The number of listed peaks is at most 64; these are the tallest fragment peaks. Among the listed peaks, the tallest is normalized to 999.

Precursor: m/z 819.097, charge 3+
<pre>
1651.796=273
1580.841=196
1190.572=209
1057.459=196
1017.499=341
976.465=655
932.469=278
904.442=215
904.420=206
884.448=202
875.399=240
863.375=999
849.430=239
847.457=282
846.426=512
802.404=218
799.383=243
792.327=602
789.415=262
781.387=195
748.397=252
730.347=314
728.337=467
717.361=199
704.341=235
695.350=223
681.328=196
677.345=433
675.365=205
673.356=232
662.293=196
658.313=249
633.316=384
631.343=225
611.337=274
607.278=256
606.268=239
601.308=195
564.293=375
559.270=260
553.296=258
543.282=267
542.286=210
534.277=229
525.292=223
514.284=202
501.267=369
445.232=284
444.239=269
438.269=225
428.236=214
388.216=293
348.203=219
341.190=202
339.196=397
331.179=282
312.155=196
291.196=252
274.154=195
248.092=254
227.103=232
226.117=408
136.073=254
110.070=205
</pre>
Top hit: [iTRAQ4plex]-AM[Oxidation]ENADALVDALSPQLVIPVND
Probability correct: 0.90
PTMs: an iTRAQ 4-plex tag on the N-terminus and oxidation on M2 | Elemental formula: C103[13C]3H175N26[15N]O37S | Calculated monoisotopic mass: 2454.2434 Da | Backbone bonds with an ion: 6 of 21 | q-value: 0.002 | Protein: Heavy metal-binding domain-containing protein (DN052_15690, A0A2W1KE08) | Neutral mass: 2454.269 Da
Fragment assignments: 248.092 y2; 606.268 b4; 728.337 b6-CH4SO; 792.327 b6; 799.383 b7-CH4SO; 863.375 b7; 976.465 b8; 1190.572 b10

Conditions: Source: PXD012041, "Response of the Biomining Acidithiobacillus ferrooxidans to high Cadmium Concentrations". Organism(s): Acidithiobacillus ferrooxidans ATCC 53993. Conditions of this sample: strain: ATCC 53993; material: cells; itraq mix: control (114), adapted to 100 mM CdSO4 (115), 60 min shock in 75 mM CdSO4 (116). Digestion of the proteins employed trypsin. MS/MS acquired on TripleTOF 5600.